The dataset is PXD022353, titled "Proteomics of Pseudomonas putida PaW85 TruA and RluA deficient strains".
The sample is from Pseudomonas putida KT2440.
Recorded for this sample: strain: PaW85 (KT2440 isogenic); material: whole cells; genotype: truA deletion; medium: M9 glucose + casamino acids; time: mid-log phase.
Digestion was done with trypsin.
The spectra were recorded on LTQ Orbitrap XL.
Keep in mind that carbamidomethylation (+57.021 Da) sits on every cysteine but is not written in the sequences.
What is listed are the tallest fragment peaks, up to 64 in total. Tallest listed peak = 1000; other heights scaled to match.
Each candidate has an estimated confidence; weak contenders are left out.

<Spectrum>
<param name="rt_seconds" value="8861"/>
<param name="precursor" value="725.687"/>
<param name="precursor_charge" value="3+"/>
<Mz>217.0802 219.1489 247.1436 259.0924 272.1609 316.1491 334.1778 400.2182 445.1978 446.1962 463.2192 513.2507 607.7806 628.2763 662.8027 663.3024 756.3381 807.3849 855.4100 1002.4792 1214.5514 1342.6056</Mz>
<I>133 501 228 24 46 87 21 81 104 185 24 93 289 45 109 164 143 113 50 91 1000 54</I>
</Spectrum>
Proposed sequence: VFSEVTGLQPDFVQDNHSR, secure, 99%
Mods: none
Molecular formula: C95H143N27O32
Matched intensity: 91%
Bonds covered: 11 of 18
From protein: dTDP-4-dehydrorhamnose 3,5-epimerase (rfbC, Q88LZ4)
Location: 34-52
Species: Pseudomonas putida
Observed mass: 2174.039 Da
Residues whose order the peaks leave open: V1-F2, T6-L8, P10-D11, N16-R19
Fragment assignments: [(217.0802, "int SE"), (219.1489, "a(2)"), (247.1436, "b(2)"), (272.1609, "int TGL"), (316.1491, "int SEV"), (334.1778, "b(3)"), (400.2182, "int TGLQ"), (463.2192, "b(4)"), (513.2507, "y(4)"), (607.7806, "y(10)^2"), (628.2763, "y(5)"), (662.8027, "y(11)-18^2"), (663.3024, "y(11)-17^2"), (756.3381, "y(6)"), (807.3849, "y(14)^2"), (855.4100, "y(7)"), (1002.4792, "y(8)"), (1214.5514, "y(10)"), (1342.6056, "y(11)")]